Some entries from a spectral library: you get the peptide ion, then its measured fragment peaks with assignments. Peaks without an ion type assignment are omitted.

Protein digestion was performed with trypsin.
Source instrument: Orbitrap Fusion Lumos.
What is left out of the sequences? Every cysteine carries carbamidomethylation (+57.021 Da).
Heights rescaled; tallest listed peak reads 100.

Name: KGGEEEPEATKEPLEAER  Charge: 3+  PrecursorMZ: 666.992
101.107 3 a1
102.055 5 imm(E)
175.119 6 y1
298.139 3 internal-PEA
375.198 8 y3
501.228 3 b5
504.241 7 y4
527.284 2 internal-PEATK
612.263 3 b6-H2O
613.245 3 b6-NH3
617.327 7 y5
630.271 17 b6
634.287 17 b12-H2O 2+
714.378 100 y6
748.372 3 b14 2+
825.412 6 y7-H2O
843.420 35 y7
856.368 16 b8
899.410 3 a9
927.404 12 b9
971.518 15 y8
1010.439 8 b10-H2O
1028.450 15 b10
1072.562 8 y9
1138.539 5 b11-H2O
1143.600 8 y10
1285.587 19 b12
1351.687 3 y12-H2O
1369.695 22 y12
1627.780 2 y14
1813.844 3 y16
1870.867 15 y17
ID confidence: very high, 99%

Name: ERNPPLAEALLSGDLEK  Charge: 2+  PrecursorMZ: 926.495
102.054 1 a1
129.102 7 y1-H2O
130.086 6 y1-NH3
147.113 10 y1
201.087 1 internal-AE
201.123 3 internal-LS
229.117 2 internal-DL
243.133 2 internal-LE
258.144 12 y2-H2O
260.086 4 internal-SGD
269.123 5 b2-NH3
276.154 13 y2
286.150 6 b2
372.198 3 a3
373.170 6 internal-LSGD
383.166 2 b3-NH3
389.237 9 y3
400.193 12 b3
482.261 2 internal-PLAEA
486.259 2 y4-H2O
489.752 11 b9 2+
504.268 2 y4
561.287 6 y5
602.837 2 b11 2+
630.310 1 y6-H2O
648.318 12 y6
679.392 2 a6
707.387 4 b6
761.404 6 y7
778.418 5 b7
861.971 3 y16 2+
874.477 3 y8
879.470 2 a8
907.461 22 b8
945.528 3 y9
950.503 3 a9
960.482 2 b9-H2O
978.500 19 b9
1063.588 8 a10
1073.568 4 b10-H2O
1091.581 26 b10
1145.607 2 y11
1176.666 9 a11
1204.668 11 b11
1263.708 2 a12
1291.694 4 b12
1320.716 1 a13
1348.722 3 b13
1355.731 2 y13
1445.731 1 b14-H2O
1452.787 9 y14
1463.743 29 b14
1548.822 1 y15-H2O
1576.829 3 b15
1677.881 4 a16
1705.883 4 b16
1851.976 100 precursor
ID confidence: very high, 99%

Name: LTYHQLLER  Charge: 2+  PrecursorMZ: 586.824
110.071 15 imm(H)
136.076 17 imm(Y)
158.092 3 y1-NH3
175.119 17 y1
187.144 10 a2
197.128 4 b2-H2O
215.138 8 b2
242.150 1 internal-QL
266.124 5 internal-HQ
273.134 4 internal-YH-CO
287.135 1 y2-NH3
301.129 11 internal-YH
304.161 4 y2
360.192 3 b3-H2O
379.211 1 internal-HQL
402.177 3 internal-TYH
417.244 8 y3
429.188 3 internal-YHQ
515.260 4 b4
530.329 16 y4
640.375 4 y5-H2O
641.361 8 y5-NH3
658.387 54 y5
756.401 4 b6
778.423 1 y6-NH3
795.446 100 y6
869.480 2 b7
958.506 60 y7
998.525 2 b8
1041.538 5 y8-H2O
1059.555 9 y8
1172.642 44 precursor
ID confidence: very high, 99%

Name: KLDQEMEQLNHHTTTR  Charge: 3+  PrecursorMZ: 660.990
101.071 4 imm(Q)
101.107 4 a1
102.055 2 imm(E)
104.052 2 imm(M)
110.071 21 imm(H)
129.113 3 imm(R)
175.119 9 y1
224.175 3 b2-H2O
225.159 2 b2-NH3
240.098 2 internal-QE-H2O
242.186 3 b2
244.093 7 internal-DQ
258.107 6 internal-QE
276.166 2 y2
339.202 3 b3-H2O
355.126 2 internal-DQE-H2O
357.214 6 b3
373.135 12 internal-DQE
376.693 7 y6 2+
377.215 8 y3
389.150 4 internal-QEM
433.710 2 y7 2+
460.254 3 y4-H2O
468.244 2 b4-NH3
478.262 33 y4
504.179 3 internal-DQEM
554.289 3 y9 2+
597.296 10 b5-NH3
597.309 6 y5-H2O
610.303 2 y10-NH3 2+
614.316 4 b5
615.320 68 y5
739.845 5 y12-H2O 2+
745.351 4 b6
752.375 26 y6
803.877 2 y13-H2O 2+
849.408 5 y7-NH3
866.421 32 y7
874.388 7 b7
918.415 6 y15-NH3 2+
926.939 12 y15 2+
962.483 3 y8-NH3
979.503 20 y8
1002.455 8 b8
1089.546 10 y9-H2O
1090.532 3 y9-NH3
1107.550 10 y9
1115.541 5 b9
1229.582 6 b10
1236.601 7 y10
1349.625 6 b11-NH3
1366.653 2 b11
1367.644 24 y11
1479.673 8 y12-NH3
1496.690 15 y12
1607.719 23 y13-NH3
1624.738 18 y13
1722.757 27 y14-NH3
1739.770 54 y14
1980.951 100 precursor
ID confidence: very high, 99%

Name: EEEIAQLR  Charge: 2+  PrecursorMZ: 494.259
102.055 16 a1
158.092 2 y1-NH3
175.119 14 y1
185.128 1 internal-IA
200.102 4 internal-AQ
215.139 5 internal-EI-CO
231.097 17 a2
235.639 1 y4-NH3 2+
241.081 28 b2-H2O
243.133 3 internal-EI
259.092 9 b2
271.175 6 y2-NH3
288.202 15 y2
300.696 2 y5 2+
313.187 3 internal-IAQ
370.123 15 b3-H2O
388.131 3 b3
399.233 4 y3-NH3
416.261 24 y3
470.271 9 y4-NH3
483.208 2 b4-H2O
487.297 100 y4
583.359 1 y5-NH3
600.381 42 y5
711.412 10 y6-H2O
729.423 49 y6
840.451 2 y7-H2O
858.469 4 y7
ID confidence: very high, 99%